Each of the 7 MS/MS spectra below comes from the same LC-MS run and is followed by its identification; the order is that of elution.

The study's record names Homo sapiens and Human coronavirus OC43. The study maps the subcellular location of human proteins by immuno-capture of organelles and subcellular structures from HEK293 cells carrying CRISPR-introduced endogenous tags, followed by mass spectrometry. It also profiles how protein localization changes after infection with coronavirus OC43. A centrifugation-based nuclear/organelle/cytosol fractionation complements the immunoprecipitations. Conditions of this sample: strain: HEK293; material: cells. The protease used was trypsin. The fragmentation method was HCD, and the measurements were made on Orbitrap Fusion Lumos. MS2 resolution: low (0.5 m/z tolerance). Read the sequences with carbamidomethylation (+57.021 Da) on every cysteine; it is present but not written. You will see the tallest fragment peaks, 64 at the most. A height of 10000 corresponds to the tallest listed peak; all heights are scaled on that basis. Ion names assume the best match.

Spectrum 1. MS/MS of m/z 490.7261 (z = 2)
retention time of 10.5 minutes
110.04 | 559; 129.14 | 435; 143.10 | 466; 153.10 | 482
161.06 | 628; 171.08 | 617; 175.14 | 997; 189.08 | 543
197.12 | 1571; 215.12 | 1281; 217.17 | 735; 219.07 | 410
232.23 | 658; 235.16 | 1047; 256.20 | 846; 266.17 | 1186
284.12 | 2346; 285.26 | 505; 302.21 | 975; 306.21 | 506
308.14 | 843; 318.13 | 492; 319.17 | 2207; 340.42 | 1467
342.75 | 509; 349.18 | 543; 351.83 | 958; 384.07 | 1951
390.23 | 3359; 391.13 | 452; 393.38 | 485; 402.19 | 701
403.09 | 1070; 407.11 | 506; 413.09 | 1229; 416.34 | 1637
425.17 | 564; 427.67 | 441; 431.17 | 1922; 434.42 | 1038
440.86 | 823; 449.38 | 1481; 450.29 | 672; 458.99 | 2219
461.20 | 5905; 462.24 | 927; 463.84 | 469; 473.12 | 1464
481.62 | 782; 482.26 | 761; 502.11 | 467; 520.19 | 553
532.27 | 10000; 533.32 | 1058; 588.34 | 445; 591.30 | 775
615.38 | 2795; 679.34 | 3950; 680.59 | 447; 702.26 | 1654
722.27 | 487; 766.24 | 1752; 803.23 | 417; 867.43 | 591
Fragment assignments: y1 +R (175.14), y2 +G (232.23), y3 +S (319.17), y4 +A (390.23), y5 +A (461.20), y6 +A (532.27), y7 +M[Oxidation] (679.34), y7++ (340.42), y8 +S (766.24), y9 +T (867.43), y9++ (434.42), b2 +[Acetyl]-AT (215.12), b3 +S (302.21), b5 +M[Oxidation]A (520.19), b6 +A (591.30), b2-H2O (197.12), b3-H2O (284.12), b4-H2O (431.17), y4 isotope (391.13), y5 isotope (462.24), y6 isotope (533.32)
Sequence: [Acetyl]-ATSM[Oxidation]AAASGR - 0.99
Modified residues: acetylation on the N-terminus and oxidation on M4
Elemental formula: C37H65N13O16S
Matched intensity: 55%
Stretches of unproven order: none

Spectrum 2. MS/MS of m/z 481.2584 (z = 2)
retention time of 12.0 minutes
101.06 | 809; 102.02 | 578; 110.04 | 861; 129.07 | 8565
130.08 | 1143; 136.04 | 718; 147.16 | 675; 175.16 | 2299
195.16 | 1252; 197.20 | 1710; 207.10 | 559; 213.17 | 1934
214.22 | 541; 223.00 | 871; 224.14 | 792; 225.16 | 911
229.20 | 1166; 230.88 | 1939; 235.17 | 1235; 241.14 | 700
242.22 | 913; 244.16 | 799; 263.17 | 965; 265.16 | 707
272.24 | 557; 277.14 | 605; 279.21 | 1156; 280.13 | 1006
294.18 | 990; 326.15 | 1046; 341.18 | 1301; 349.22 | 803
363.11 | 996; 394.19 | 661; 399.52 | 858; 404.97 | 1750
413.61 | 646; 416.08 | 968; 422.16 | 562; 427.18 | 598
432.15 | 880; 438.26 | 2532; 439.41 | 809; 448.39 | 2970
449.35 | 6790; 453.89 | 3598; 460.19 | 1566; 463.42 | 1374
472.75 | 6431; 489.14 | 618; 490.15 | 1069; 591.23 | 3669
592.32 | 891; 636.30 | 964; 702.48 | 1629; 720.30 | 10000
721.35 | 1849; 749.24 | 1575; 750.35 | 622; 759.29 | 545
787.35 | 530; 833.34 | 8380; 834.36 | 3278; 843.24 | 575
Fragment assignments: y1 +R (175.16), y3 +WE (490.15), y4 +T (591.23), y5 +E (720.30), y6 +L (833.34), b2 +KL (242.22), b6 (787.35), b2-NH3 (225.16), a1 (101.06), a6 (759.29), y4 isotope (592.32), y5 isotope (721.35), y6 isotope (834.36)
Sequence: KLETWER - 0.99
Modified residues: none
Elemental formula: C43H68N12O13
Matched intensity: 32%
Stretches of unproven order: W5-E6

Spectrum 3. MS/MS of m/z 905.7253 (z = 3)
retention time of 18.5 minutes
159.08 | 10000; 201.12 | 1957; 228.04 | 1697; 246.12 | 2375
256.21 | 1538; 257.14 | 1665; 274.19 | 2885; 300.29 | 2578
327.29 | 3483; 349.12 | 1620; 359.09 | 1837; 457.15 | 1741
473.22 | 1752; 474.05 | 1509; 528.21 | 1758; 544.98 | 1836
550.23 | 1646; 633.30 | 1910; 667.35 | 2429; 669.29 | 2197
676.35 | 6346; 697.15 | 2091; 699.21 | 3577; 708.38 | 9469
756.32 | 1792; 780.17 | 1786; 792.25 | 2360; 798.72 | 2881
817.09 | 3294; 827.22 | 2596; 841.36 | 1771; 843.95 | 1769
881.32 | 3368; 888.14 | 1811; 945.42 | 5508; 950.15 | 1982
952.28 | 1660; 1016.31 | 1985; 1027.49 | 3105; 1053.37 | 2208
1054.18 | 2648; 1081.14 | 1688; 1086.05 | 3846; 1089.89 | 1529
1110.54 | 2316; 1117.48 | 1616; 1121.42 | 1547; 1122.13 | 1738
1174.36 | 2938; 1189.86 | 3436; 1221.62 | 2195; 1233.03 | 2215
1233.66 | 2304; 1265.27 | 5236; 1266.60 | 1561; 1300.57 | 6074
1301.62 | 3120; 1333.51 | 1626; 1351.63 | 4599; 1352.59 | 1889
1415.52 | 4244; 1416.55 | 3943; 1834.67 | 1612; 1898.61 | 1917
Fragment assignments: y3 +SSR (349.12), y5 +NS (550.23), y6 +M[Oxidation] (697.15), y8 +TM[Oxidation] (945.42), y8++ (473.22), y9 +A (1016.31), y10 +T (1117.48), y11 +G (1174.36), y14 +PGS (1415.52), y14++ (708.38), y19 (1898.61), y19++ (950.15), y20+++ +K (676.35), y22++ +SG (1086.05), y23++ +A (1121.42), y25++ +AE (1221.62), y26++ +S (1265.27), b2 +WS (274.19), b5 +AEA (544.98), b8 +SGK (817.09), b13 (1300.57), b14++ +P (699.21), y7-NH3 (827.22), b2-H2O (256.21), b18-H2O++ (841.36), a2 (246.12), immonium W (159.08), b13 isotope (1301.62), y14 isotope (1416.55)
Sequence: WSAEASGKPSPSDPGSGTATM[Oxidation]M[Oxidation]NSSSR - 0.99
Modified residues: oxidation on M21 and oxidation on M22
Elemental formula: C108H171N33O45S2
Matched intensity: 56%
Stretches of unproven order: A3-E4, S6-G7, P9-D13, G15-S16, T20-M21, N23-S24, S25-R27

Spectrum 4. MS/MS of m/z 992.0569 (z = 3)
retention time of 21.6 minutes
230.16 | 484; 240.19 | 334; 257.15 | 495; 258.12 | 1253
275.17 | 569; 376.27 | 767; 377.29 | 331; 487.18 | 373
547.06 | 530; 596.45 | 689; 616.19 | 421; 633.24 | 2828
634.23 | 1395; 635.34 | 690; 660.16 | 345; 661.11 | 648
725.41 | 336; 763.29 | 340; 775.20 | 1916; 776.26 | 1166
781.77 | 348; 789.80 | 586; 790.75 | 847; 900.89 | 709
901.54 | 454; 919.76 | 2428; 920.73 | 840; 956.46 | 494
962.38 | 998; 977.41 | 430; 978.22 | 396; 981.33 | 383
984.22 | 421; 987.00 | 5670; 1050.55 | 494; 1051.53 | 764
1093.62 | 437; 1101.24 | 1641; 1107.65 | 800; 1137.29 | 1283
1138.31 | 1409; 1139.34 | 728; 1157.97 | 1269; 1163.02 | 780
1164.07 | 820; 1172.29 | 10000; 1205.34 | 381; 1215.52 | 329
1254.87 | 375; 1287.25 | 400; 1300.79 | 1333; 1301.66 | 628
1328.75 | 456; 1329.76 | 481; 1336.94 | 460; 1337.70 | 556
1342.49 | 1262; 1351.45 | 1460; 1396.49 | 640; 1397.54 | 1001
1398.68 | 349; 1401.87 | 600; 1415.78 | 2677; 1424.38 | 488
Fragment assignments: y2 +QK (275.17), y3 +T (376.27), y5 +PC (633.24), y9++ (596.45), y11++ +EE (725.41), y12++ +E (789.80), y15++ +GSD (919.76), y19++ (1157.97), b4 (547.06), b5 +L (660.16), b6 +D (775.20), b9 +CSD (1137.29), b12 +GSD (1396.49), b13++ +E (763.29), b17++ (1050.55), y2-H2O (257.15), y5-NH3 (616.19), y2-NH3 or b2-H2O (258.12), y5 isotope (634.23), b6 isotope (776.26)
Sequence: CDRDLDCSDGSDEEECRIEPCTQK - 0.99
Modified residues: only the fixed ones
Elemental formula: C112H180N36O51S4
Matched intensity: 30%
Stretches of unproven order: C1-D4, C7-D9, G10-D12, C16-R17, I18-E19, P20-C21, Q23-K24

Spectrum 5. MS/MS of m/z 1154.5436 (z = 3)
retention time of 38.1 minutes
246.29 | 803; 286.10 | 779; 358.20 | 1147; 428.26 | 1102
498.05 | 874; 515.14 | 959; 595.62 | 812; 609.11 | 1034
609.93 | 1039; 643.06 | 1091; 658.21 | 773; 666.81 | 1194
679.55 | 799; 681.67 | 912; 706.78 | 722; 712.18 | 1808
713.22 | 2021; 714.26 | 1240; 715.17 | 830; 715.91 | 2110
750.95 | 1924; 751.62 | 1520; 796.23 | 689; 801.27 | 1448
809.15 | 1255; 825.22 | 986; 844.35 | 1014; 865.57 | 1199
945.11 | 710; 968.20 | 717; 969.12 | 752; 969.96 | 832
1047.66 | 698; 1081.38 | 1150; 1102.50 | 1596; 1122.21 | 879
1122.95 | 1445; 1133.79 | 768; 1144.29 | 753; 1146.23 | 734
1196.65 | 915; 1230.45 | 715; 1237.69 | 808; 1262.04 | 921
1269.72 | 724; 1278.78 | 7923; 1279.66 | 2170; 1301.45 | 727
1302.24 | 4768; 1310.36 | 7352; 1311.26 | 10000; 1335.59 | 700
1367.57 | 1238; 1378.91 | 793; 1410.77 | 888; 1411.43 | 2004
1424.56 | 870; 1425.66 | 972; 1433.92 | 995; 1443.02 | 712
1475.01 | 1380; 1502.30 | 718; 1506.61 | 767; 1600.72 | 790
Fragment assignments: y4 (428.26), y6 +HF (712.18), y9 +GAQ (968.20), y10 +L (1081.38), y13 +PM[Oxidation]V (1424.56), y17++ (969.12), y22++ (1262.04), y23++ +P (1310.36), b3 +LGD (286.10), b5 +TQ (515.14), b6 +Q (643.06), b24++ (1311.26), y19-H2O++ (1102.50), b5-NH3 (498.05), b8-H2O (825.22), b7-NH3 or y13++ (713.22), y13 isotope (1425.66)
Sequence: LGDTQQSIPGNEERFDSYPM[Oxidation]VLGAQHFHSGK - 0.90
Modified residues: oxidation on M20
Elemental formula: C150H225N43O50S
Matched intensity: 37%
Stretches of unproven order: L1-D3, T4-Q5, S7-I8, G10-R14, F15-Y18, P19-V21, G23-A24, H26-F27, H28-K31

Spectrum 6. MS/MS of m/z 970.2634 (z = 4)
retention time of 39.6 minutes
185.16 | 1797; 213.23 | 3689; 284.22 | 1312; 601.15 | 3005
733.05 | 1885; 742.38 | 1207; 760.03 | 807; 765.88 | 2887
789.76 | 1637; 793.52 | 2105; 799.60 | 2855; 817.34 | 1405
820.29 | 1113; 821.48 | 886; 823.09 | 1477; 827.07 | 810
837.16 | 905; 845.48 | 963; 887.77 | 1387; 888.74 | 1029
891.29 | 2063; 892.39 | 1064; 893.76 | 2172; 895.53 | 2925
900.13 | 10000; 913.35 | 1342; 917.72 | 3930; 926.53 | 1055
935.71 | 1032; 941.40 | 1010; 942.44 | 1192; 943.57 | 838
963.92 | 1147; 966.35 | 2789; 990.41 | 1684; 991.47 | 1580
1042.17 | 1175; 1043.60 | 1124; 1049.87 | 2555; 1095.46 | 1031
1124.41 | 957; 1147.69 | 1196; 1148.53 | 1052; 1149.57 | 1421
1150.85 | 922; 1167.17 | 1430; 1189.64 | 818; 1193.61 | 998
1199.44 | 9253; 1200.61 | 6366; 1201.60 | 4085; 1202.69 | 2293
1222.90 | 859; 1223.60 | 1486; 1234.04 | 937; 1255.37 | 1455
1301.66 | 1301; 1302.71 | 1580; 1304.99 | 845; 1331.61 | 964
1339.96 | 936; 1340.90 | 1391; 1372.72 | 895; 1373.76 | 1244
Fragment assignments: y8 (820.29), y9 +A (891.29), y10 +V (990.41), y12++ +PI (601.15), y13 +T (1301.66), y14 +A (1372.72), y26++ (1302.71), y34+++ (1147.69), y36+++ +PG (1199.44), b2 +VL (213.23), b3 +A (284.22), b14 (1331.61), b21++ (1042.17), b27++ (1339.96), a2 (185.16), y7 or b8 (733.05), y9 isotope (892.39)
Sequence: VLAPGASHPGEEEGARLPEGKPVQVATPIVASSEAVAEK - 0.90
Modified residues: none
Elemental formula: C169H277N47O57
Matched intensity: 29%
Stretches of unproven order: V1-L2, P4-G5, A6-E13, A15-K21, P22-V25, P28-I29, S32-K39

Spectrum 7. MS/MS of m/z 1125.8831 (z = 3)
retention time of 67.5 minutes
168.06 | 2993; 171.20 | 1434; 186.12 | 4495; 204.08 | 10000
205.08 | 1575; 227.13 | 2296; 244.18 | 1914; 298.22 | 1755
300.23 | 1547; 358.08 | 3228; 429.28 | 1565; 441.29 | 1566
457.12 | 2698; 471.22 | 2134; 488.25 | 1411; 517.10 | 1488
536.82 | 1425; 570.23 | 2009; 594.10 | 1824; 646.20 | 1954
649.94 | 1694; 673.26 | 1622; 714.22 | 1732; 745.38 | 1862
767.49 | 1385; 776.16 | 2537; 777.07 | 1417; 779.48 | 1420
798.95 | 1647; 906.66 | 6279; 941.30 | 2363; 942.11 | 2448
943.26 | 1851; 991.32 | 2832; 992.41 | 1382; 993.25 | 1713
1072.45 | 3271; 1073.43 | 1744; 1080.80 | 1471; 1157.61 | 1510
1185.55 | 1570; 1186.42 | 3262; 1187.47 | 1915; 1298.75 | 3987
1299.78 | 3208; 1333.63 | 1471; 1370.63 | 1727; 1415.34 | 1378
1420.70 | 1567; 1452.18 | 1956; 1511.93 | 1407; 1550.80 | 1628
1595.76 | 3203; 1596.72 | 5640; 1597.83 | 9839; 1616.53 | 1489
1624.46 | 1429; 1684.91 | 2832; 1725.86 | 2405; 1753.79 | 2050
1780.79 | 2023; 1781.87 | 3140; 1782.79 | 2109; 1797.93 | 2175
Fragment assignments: y4 (517.10), y5 +E (646.20), y6 +V (745.38), y11 (1298.75), y11++ (649.94), y14 +PEA (1595.76), b6 (714.22), b6++ (358.08), b9 +AGV (941.30), b9++ (471.22), b10 +M (1072.45), b10++ (536.82), b11 +I (1185.55), b16 (1780.79), a11 (1157.61), b10 isotope (1073.43), y11 isotope (1299.78)
Sequence: AERDELAGVMIFSTMEPEAPDLDLVEIEQK - 0.90
Modified residues: none
Elemental formula: C146H235N35O52S2
Matched intensity: 25%
Stretches of unproven order: A1-L6, A7-V9, F12-E16, P17-A19, P20-L24, I27-K30